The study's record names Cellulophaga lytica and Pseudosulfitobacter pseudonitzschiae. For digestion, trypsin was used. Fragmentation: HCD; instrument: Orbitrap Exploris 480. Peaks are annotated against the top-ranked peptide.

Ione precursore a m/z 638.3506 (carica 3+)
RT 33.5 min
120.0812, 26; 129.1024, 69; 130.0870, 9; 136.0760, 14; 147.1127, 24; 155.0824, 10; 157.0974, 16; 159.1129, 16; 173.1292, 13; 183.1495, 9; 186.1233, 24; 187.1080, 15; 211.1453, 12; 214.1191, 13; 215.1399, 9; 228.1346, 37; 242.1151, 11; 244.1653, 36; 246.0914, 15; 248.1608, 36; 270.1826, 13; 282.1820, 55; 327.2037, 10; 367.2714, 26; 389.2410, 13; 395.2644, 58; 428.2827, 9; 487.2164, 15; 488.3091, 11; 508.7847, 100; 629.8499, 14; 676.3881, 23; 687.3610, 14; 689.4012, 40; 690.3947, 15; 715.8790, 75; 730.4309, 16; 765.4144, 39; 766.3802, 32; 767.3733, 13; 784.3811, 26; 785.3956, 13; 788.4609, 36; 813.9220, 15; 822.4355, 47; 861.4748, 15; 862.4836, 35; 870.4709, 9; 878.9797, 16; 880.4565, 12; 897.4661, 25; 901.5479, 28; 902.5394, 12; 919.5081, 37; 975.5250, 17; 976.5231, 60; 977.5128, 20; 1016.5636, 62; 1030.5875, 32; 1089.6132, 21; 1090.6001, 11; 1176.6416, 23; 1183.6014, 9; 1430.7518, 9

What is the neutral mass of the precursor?
1912.030 Da, which is the difference m/z − 1.00728 multiplied by 3.

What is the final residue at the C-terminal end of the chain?
Lysine, i.e. K.

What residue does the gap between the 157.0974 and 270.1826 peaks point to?
The interval measures 113.0852 and matches leucine or isoleucine (L/I), residue mass 113.0841.

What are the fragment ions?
{"y13 2+": 715.8790, "a2": 129.1024, "y15 2+": 822.4355, "y6": 689.4012, "y14 2+": 765.4144, "y17-H2O 2+": 919.5081, "y7": 788.4609, "y2": 248.1608, "y9": 1030.5875, "y8": 901.5479, "y1": 147.1127, "y16 2+": 878.9797, "b2": 157.0974, "y15-NH3 2+": 813.9220, "y11 2+": 629.8499, "y12 2+": 687.3610, "b3": 270.1826, "int(VIN)": 327.2037, "y1-NH3": 130.0870, "y16-NH3 2+": 870.4709, "y13": 1430.7518}

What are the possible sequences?
GVINVGDDIEIVGIRDTK
Chance of being right: 99%
Apparently also in the isolation window: VSINMEIVIEK/2 at m/z 637.86, with b2 187.1080, y3 389.2410, y4 488.3091, y6 730.4309, y7 861.4748, y8 975.5250